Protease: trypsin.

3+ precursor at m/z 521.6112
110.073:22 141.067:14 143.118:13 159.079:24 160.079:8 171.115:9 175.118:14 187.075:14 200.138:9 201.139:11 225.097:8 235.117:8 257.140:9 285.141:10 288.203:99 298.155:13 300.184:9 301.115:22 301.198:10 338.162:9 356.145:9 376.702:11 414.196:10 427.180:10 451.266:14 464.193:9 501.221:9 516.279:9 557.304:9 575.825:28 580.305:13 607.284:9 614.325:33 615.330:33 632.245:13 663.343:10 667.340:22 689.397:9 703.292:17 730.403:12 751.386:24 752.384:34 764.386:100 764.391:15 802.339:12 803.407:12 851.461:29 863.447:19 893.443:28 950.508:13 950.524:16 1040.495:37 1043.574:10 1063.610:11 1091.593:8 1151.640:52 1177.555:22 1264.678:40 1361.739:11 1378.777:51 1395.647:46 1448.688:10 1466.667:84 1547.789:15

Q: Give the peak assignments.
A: 175.12 [y(1)], 288.20 [y(2)], 557.30 [y(5)], 751.39 [y(7)], 187.08 [b(2)], 301.12 [b(3)], 414.20 [b(4)], 501.22 [b(5)], 614.33 [b(6)], 159.08 [a(2)], 110.07 [imm(H)]

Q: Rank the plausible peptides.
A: GENLSLVVHGPGDIR
Confidence in the match: 99%
Runners-up: n/a

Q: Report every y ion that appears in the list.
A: y1, y2, y5 and y7.